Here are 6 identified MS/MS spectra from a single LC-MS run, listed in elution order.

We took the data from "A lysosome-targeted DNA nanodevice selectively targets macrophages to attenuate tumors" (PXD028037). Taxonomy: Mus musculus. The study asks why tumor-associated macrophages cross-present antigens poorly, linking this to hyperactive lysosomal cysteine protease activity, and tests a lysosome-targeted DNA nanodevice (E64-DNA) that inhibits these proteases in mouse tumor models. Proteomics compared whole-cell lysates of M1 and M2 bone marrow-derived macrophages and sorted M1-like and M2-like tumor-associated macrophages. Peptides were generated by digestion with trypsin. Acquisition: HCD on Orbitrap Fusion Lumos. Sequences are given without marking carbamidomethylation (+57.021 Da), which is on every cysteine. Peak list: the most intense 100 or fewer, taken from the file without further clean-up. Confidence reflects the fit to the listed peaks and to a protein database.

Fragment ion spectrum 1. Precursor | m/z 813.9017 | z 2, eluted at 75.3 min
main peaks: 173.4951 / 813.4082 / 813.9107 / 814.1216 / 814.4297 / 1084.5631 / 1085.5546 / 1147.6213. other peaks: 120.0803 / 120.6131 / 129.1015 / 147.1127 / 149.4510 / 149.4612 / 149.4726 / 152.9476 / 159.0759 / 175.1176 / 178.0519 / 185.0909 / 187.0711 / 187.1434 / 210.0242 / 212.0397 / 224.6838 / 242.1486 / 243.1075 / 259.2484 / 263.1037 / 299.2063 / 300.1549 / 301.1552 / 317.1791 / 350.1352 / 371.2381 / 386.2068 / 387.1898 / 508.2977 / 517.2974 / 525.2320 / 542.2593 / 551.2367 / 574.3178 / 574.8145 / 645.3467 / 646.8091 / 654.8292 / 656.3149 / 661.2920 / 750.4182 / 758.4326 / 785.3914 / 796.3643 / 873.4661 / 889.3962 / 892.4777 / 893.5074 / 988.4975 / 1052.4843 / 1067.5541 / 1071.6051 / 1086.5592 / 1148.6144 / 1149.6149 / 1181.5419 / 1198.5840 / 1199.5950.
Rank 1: DAIQNPN(deam)DIQLQEK
Estimated confidence: 0.95
Next best: none found
Peak annotations:
129.10,y(1)-H2O
147.11,y(1)
159.08,a(2)
187.07,b(2)
300.15,b(3)
301.16,b(3) 13C
386.21,y(3)-H2O
387.19,y(3)-NH3
517.30,y(4)
525.23,b(5)-NH3
542.26,b(5)
645.35,y(5)
758.43,y(6)
873.47,y(7)
988.50,y(8)
1067.55,y(9)-H2O
1085.55,y(9)
1086.56,y(9) 13C
1199.60,y(10)

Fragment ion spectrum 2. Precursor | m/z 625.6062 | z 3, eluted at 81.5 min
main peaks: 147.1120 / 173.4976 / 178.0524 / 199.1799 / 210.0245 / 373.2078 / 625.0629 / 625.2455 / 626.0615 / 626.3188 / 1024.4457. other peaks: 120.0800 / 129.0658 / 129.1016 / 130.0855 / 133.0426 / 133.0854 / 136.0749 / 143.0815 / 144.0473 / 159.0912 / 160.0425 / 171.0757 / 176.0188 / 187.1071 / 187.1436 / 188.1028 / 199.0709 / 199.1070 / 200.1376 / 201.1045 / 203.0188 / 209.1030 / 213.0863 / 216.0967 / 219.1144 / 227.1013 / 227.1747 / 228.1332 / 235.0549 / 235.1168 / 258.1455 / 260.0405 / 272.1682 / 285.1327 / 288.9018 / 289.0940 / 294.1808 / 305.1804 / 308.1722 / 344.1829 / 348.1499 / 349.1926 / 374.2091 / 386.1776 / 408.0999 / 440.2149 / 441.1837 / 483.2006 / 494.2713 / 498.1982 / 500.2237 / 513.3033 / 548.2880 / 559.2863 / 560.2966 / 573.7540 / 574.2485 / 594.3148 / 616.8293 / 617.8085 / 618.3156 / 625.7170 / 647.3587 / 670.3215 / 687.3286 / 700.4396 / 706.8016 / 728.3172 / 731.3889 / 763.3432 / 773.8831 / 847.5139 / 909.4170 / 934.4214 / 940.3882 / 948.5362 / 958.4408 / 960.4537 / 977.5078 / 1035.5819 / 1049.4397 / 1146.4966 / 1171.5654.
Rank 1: NTFHPMPDSCQWPEK isolated at M+1
Estimated confidence: 0.99
Next best: none found
Peak annotations:
120.08,imm F
129.10,y(1)-H2O
130.09,y(1)-NH3
133.04,imm C(cam)
147.11,y(1)
159.09,imm W
187.11,y(3)++
188.10,a(2)
199.07,b(2)-NH3
216.10,b(2)
258.15,y(2)-H2O
344.18,y(5)++
373.21,y(3)
374.21,y(3) 13C
483.20,b(4)-NH3
500.22,b(4)
559.29,y(4)
573.75,y(9)++
670.32,y(5)-NH3
728.32,b(6)
934.42,y(7)
940.39,b(8)
1049.44,y(8)
1146.50,y(9)

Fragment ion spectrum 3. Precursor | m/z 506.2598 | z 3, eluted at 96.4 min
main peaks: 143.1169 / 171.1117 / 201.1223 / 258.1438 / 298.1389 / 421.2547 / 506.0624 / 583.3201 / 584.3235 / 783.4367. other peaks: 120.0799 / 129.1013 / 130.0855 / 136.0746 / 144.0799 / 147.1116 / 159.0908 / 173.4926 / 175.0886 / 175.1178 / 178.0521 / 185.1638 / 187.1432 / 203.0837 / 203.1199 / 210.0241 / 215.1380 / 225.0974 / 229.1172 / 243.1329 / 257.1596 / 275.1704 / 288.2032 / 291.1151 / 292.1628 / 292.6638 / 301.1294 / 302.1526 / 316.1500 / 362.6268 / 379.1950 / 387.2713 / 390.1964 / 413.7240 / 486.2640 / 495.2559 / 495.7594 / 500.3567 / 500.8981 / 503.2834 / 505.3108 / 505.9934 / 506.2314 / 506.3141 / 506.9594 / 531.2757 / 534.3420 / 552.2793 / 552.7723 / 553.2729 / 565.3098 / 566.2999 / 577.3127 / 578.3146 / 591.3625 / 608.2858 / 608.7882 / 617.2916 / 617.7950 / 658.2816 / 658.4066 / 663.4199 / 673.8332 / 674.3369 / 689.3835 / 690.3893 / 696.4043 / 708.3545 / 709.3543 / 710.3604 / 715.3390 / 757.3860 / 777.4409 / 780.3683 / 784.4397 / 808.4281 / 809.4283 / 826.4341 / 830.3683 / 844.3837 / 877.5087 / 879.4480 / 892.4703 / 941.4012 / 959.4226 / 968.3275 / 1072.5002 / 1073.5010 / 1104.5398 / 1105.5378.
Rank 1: AVLEN(deam)YHSVLDQK
Estimated confidence: 0.98
Next best: none found
Peak annotations:
129.10,y(1)-H2O
130.09,y(1)-NH3
136.07,imm Y
143.12,a(2)
147.11,y(1)
171.11,b(2)
257.16,y(2)-H2O
258.14,y(2)-NH3
275.17,y(2)
390.20,y(3)
413.72,y(7)++
486.26,y(4)-NH3
495.26,y(8)++
495.76,y(8)++ 13C
503.28,y(4)
552.77,y(9)++
553.27,y(9)++ 13C
608.29,y(10)-H2O++
608.79,y(10)-H2O++ 13C
617.29,y(10)++
617.80,y(10)++ 13C
673.83,y(11)++
674.34,y(11)++ 13C
689.38,y(6)
690.39,y(6) 13C
808.43,y(7)-H2O
809.43,y(7)-H2O 13C
826.43,y(7)
1104.54,y(9)
1105.54,y(9) 13C

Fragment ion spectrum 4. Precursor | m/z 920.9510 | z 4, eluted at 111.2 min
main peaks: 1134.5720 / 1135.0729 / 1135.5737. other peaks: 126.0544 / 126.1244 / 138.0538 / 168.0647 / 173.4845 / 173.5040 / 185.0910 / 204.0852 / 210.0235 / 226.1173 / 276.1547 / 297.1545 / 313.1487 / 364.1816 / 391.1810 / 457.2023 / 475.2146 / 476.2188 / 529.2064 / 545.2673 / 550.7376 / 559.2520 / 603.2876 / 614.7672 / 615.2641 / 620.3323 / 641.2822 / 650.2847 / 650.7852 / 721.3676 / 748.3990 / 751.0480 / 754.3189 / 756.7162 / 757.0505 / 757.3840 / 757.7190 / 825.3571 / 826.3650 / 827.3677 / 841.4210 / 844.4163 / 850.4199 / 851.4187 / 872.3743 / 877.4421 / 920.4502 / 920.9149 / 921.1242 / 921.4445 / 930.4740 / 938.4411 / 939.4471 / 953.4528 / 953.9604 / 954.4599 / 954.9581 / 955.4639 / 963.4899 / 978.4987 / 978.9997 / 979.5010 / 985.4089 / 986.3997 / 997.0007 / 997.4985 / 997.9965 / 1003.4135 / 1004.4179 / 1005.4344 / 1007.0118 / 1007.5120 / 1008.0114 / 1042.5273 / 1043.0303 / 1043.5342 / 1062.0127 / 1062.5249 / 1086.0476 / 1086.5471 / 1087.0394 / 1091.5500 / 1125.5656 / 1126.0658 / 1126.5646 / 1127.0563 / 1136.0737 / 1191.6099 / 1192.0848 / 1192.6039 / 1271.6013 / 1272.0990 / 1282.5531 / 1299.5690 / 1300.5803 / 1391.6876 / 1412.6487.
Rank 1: TGTSQPN(deam)GQMPQAIPSAGPPLQEAQTQIETTKDEK isolated at M+1
Estimated confidence: 0.85
Next best: other, probability 0.15
Peak annotations:
185.09,internal-PS
226.12,internal-QP
276.15,y(2)
297.15,internal-PQA
313.15,internal-SQP
391.18,y(3)
457.20,b(5)-H2O
475.21,b(5)
476.22,b(5) 13C
529.21,internal-PN(deam)GQM
620.33,y(5)
721.37,y(6)
756.72,y(21)+++
757.05,y(21)+++ 13C
757.38,y(21)+++ 13C2
757.72,y(21)+++ 13C3
850.42,y(7)
851.42,y(7) 13C
872.37,b(9)
963.49,y(8)
978.50,y(17)++
979.00,y(17)++ 13C
979.50,y(17)++ 13C2
985.41,b(10)-H2O
986.40,b(10)-NH3
1003.41,b(10)
1004.42,b(10) 13C
1007.01,y(18)++
1007.51,y(18)++ 13C
1008.01,y(18)++ 13C2
1042.53,y(19)++
1043.03,y(19)++ 13C
1043.53,y(19)++ 13C2
1086.05,y(20)++
1086.55,y(20)++ 13C
1087.04,y(20)++ 13C2
1091.55,y(9)
1125.57,y(21)-H2O++
1126.07,y(21)-NH3++
1126.56,y(21)-NH3++ 13C
1127.06,y(21)-NH3++ 13C2
1134.57,y(21)++
1135.07,y(21)++ 13C
1135.57,y(21)++ 13C2
1136.07,y(21)++ 13C3
1192.60,y(10)
1282.55,b(13)-NH3
1299.57,b(13)
1300.58,b(13) 13C
1391.69,y(12)
1412.65,b(14)

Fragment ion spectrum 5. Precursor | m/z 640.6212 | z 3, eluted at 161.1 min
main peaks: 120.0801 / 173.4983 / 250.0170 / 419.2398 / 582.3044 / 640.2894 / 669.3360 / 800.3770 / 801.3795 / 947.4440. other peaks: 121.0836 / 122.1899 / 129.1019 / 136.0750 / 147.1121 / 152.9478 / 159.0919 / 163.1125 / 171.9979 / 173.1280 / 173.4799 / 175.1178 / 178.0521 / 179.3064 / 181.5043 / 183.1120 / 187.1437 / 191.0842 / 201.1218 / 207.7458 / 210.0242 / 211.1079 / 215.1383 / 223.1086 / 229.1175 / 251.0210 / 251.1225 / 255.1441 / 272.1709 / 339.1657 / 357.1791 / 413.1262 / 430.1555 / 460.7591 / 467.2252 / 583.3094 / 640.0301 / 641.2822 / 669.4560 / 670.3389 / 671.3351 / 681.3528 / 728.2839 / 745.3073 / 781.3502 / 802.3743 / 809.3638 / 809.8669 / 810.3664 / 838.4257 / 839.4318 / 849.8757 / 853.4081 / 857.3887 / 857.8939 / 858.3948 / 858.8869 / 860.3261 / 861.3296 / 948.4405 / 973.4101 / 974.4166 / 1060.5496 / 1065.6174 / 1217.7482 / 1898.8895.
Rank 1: EVQGN(deam)ESDLFMSYFPR
Estimated confidence: 0.95
Next best: none found
Peak annotations:
120.08,imm F
121.08,imm F 13C
136.08,imm Y
175.12,y(1)
201.12,a(2)
211.11,b(2)-H2O
229.12,b(2)
255.14,y(2)-NH3
272.17,y(2)
339.17,b(3)-H2O
357.18,b(3)
419.24,y(3)
430.16,internal-QGN(deam)E
582.30,y(4)
583.31,y(4) 13C
669.34,y(5)
670.34,y(5) 13C
745.31,b(7)
800.38,y(6)
801.38,y(6) 13C
860.33,b(8)
861.33,b(8) 13C
947.44,y(7)
948.44,y(7) 13C
973.41,b(9)
974.42,b(9) 13C

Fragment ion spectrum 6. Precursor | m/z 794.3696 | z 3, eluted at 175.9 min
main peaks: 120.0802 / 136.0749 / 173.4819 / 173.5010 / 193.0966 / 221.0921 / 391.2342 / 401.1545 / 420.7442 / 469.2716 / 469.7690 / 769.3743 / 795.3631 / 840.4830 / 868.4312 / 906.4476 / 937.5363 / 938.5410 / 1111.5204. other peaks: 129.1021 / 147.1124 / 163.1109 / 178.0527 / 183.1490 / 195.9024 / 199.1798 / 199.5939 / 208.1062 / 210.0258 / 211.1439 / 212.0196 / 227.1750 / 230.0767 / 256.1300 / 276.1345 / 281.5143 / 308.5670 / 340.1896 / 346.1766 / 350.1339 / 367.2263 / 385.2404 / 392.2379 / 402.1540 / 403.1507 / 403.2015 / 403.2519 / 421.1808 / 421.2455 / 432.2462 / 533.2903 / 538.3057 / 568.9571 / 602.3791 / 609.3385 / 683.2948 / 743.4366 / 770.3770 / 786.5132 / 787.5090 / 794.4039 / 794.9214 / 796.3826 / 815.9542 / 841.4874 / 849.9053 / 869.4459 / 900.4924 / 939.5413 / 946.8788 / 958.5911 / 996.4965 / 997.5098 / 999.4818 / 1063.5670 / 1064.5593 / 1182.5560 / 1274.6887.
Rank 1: GYEAMYSLLGNAN(deam)GAVCAFPFK
Estimated confidence: 0.90
Next best: none found
Peak annotations:
120.08,imm F
129.10,y(1)-H2O
136.07,imm Y
147.11,y(1)
193.10,a(2)
221.09,b(2)
350.13,b(3)
391.23,y(3)
392.24,y(3) 13C
538.31,y(4)
609.34,y(5)
769.37,y(6)
770.38,y(6) 13C
868.43,y(7)
906.45,y(17)-H2O++
996.50,y(9)
1111.52,y(10)
1182.56,y(11)